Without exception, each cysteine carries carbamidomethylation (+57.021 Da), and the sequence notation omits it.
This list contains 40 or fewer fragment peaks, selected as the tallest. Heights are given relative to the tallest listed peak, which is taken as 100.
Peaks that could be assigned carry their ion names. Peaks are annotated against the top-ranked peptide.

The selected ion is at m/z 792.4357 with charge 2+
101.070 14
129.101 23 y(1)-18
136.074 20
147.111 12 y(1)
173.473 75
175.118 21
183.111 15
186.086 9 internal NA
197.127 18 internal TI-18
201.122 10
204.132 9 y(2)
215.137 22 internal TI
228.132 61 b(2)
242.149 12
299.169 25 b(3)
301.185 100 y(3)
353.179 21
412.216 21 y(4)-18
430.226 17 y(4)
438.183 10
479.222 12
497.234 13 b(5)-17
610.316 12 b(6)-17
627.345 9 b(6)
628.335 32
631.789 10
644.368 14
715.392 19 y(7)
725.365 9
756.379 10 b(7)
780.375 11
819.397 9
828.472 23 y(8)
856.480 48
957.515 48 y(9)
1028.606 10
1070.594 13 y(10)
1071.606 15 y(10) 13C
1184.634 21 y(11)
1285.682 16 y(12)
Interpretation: LNATNIELATIEPGK (0.99)
Mods: none | Elemental formula: C69H118N18O24 | Calculated monoisotopic mass: 1582.8566 Da | Mass error: +0.1 ppm | Explained intensity: 60% | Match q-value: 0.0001 | Stretches of unproven order: L1-N2, A9-I11

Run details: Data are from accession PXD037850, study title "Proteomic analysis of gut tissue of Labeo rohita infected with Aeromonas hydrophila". Sample source (organism): Labeo rohita. The sample: material: intestine tissue; treatment: vehicle (PBS injection); time: 48 hours post infection. The peptides come from proteins digested with trypsin. Acquired on Orbitrap Fusion with HCD.